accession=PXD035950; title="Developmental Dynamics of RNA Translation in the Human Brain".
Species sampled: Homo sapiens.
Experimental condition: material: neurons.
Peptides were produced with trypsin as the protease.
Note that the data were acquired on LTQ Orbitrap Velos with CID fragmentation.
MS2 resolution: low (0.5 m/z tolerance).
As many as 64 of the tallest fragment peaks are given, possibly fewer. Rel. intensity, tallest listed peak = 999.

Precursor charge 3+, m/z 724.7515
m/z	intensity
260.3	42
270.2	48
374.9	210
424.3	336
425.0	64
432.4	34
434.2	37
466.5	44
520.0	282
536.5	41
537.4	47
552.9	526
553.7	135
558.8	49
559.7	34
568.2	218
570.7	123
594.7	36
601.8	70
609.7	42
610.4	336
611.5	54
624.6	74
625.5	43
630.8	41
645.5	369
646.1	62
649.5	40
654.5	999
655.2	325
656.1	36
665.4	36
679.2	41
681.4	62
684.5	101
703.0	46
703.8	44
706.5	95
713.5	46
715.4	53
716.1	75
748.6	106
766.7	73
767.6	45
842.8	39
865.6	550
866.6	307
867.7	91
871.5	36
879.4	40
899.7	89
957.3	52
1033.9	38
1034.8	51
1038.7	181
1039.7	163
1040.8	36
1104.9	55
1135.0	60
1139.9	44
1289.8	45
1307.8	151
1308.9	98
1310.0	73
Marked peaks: 260.3 -> y2; 684.5 -> y6; 1038.7 -> y9; 520.0 -> y9++; 570.7 -> y10++; 1307.8 -> y12; 654.5 -> y12++; 466.5 -> b4; 665.4 -> b6; 766.7 -> b7; 865.6 -> b8; 568.2 -> b11++; 899.7 -> b17++; 957.3 -> b18++; 645.5 -> y12-H2O++; 748.6 -> b7-H2O; 767.6 -> b7 M+1; 866.6 -> b8 M+1; 1308.9 -> y12 M+1
Peptide call: RPLVQATVPATPEQPVLDLK
Certainty: almost certain, 99%
Close rivals: none in contention
Modified residues: none | Elemental formula: C98H166N26O29 | Precursor error: +0.6 ppm | Bond coverage: 9 of 19 | Measured neutral mass: 2171.233 Da | Order not shown by the fragments: R1-V4, Q5-A6, P9-A10, P12-Q14, P15-L17, L19-K20